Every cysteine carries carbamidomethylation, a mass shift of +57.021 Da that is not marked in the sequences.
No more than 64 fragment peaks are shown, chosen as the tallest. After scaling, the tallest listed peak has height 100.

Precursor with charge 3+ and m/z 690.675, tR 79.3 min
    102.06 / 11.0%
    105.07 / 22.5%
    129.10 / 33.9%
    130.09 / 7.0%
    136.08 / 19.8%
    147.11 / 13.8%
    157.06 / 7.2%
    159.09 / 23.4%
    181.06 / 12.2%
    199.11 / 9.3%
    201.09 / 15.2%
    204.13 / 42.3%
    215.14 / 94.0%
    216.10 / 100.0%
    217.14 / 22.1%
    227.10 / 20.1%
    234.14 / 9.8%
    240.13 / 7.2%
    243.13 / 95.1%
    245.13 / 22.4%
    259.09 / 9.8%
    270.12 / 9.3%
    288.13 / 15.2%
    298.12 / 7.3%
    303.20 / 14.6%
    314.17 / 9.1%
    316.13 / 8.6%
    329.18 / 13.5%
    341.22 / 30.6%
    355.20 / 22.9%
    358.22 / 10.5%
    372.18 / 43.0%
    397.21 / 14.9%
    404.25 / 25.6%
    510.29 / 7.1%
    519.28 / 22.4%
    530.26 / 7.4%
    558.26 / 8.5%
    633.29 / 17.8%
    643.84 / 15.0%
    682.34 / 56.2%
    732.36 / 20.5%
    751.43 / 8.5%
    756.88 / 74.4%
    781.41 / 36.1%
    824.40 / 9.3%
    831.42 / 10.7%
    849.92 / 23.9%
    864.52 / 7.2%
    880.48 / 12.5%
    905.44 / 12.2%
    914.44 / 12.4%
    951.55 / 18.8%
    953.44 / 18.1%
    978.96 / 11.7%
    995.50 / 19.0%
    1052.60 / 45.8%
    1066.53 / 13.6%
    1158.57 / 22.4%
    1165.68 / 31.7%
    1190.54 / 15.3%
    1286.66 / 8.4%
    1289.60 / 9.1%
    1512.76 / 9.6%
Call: LEEWPEKYDVVYDTVGK
Match probability: 0.99
Could also be: none
Modifications: none
Molecular formula: C96H140N20O31
Bond coverage: 15 of 16
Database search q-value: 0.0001
Organism: Marchantia polymorpha
Neutral mass: 2069.003 Da
Stretches of unproven order: P5-E6
Peak assignments:
- 102.06: imm. E
- 129.10: y1-18
- 130.09: y1-17
- 136.08: imm. Y
- 147.11: y1
- 159.09: imm. W
- 199.11: int. PE-28
- 204.13: y2
- 215.14: a2
- 227.10: int. PE
- 243.13: b2
- 259.09: int. EE
- 288.13: int. EW-28
- 298.12: int. EW-18
- 303.20: y3
- 314.17: int. DVV
- 316.13: int. EW
- 355.20: int. PEK
- 372.18: b3
- 404.25: y4
- 519.28: y5
- 530.26: a4
- 558.26: b4
- 633.29: int. PEKYD
- 643.84: y11^2+
- 682.34: y6
- 732.36: int. PEKYDV
- 756.88: y13^2+
- 781.41: y7
- 849.92: y14^2+
- 880.48: y8
- 905.44: y15-18^2+
- 914.44: y15^2+
- 978.96: y16^2+
- 995.50: y9
- 1158.57: y10
- 1190.54: b9
- 1286.66: y11
- 1289.60: b10
- 1512.76: y13
Probably co-isolated: SQITSLQLLYSK [z=2] - b2 216.10, y2 234.14, b3 329.18, y3 397.21, y4 510.29, y6 751.43, y7 864.52, y8 951.55, y9 1052.60, y10 1165.68

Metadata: Species of origin: Marchantia polymorpha. The sample: run type: fraction series; material: thallus with rhizoids; pooled conditions: Tak-1, Tak-2, Mpfer-1, Mpmri-1; extract: strong cation exchange fractionation; fraction: SCX fraction 7. Proteolysis: trypsin. Tandem mass spectra were obtained on Q Exactive Plus by means of HCD fragmentation.